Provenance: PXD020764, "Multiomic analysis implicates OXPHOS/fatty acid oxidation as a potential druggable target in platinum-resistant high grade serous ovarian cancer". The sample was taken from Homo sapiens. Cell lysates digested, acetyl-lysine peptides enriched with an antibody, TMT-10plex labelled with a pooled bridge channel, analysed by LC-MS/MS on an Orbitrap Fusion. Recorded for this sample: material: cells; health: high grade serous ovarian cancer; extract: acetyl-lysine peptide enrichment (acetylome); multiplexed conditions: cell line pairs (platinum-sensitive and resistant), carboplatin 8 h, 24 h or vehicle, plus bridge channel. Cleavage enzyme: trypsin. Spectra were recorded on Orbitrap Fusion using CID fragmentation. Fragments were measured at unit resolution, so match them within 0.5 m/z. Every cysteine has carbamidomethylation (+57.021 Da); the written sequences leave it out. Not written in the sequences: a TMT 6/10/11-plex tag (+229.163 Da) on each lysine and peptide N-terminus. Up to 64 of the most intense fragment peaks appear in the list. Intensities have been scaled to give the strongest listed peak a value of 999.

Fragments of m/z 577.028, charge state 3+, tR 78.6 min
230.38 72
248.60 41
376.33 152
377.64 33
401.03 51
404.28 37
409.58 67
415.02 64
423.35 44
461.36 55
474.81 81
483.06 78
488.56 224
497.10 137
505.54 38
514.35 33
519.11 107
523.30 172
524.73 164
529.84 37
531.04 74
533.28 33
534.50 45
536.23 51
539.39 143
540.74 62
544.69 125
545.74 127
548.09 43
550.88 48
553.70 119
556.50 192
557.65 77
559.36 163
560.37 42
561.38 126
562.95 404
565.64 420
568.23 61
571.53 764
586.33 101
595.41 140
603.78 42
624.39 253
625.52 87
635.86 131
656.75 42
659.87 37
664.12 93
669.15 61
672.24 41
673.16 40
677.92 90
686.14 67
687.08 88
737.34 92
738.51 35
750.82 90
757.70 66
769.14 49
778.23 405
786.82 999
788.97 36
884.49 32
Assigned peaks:
- 376.33: y_1+ +K
- 523.30: y_2+ +F
- 624.39: y_3+ +T
- 737.34: y_4+ +I
- 884.49: y_5+ +F
- 565.64: y_7++ +FV
- 423.35: b_5++
- 497.10: b_6++ +F
- 553.70: b_7++ +I
- 514.35: a_2+
- 625.52: y_3+ isotope
- 738.51: y_4+ isotope
Sequence: RRGFVFITFK
ID confidence: confident, 99%
Alternative assignments: none
Calculated monoisotopic mass: 1728.0605 Da | Matched intensity: 20% | Backbone bonds with an ion: 6 of 9 | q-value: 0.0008 | Protein match: Heterogeneous nuclear ribonucleoprotein A/B (HNRNPAB, Q99729) | Protein positions: 194-203 | Precursor neutral mass: 1728.062 Da